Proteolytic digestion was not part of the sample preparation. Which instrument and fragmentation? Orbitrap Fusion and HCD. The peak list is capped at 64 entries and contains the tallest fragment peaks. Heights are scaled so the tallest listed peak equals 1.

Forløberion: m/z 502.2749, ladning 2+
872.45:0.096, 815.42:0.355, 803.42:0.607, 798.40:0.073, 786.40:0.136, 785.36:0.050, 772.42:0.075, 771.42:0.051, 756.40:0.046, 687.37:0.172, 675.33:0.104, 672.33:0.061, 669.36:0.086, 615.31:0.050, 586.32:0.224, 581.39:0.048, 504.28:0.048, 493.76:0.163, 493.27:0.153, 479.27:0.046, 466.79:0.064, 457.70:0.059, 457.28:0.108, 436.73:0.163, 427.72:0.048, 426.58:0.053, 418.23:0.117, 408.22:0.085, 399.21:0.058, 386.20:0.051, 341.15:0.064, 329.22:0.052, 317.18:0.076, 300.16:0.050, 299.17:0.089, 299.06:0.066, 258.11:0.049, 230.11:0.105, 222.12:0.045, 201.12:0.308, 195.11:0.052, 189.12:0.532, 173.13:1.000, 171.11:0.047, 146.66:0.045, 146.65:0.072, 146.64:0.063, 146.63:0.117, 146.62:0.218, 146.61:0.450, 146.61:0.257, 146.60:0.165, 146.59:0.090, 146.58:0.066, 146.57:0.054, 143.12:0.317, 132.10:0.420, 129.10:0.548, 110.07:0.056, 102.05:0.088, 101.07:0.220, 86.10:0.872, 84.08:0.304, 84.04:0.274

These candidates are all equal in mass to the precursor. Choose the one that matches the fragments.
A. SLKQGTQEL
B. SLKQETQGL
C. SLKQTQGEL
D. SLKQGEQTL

Answer: B

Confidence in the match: 99%
Peak identities: 173.13 -> a2+, 86.10 -> imm(L/I), 803.42 -> y7+, 189.12 -> y2+, 132.10 -> y1+, 815.42 -> b7+, 201.12 -> b2+, 84.08 -> imm(K-NH3), 84.04 -> imm(E-H2O), 586.32 -> b5+, 101.07 -> imm(Q), 687.37 -> b6+, 436.73 -> b8++, 493.76 -> precursor-NH3++, 493.27 -> precursor-H2O++, 786.40 -> y7-NH3+, 418.23 -> y4+, 457.28 -> b4+, 230.11 -> int. TQ, 675.33 -> y6+, 872.45 -> b8+, 299.17 -> y3-H2O+, 102.05 -> imm(E), 669.36 -> b6-H2O+, 408.22 -> b7++, 317.18 -> y3+, 798.40 -> b7-NH3+, 399.21 -> b7-H2O++, 329.22 -> b3+, 386.20 -> int. KQE, 300.16 -> y3-NH3+, 258.11 -> int. QE, 427.72 -> b8-H2O++, 171.11 -> y2-H2O+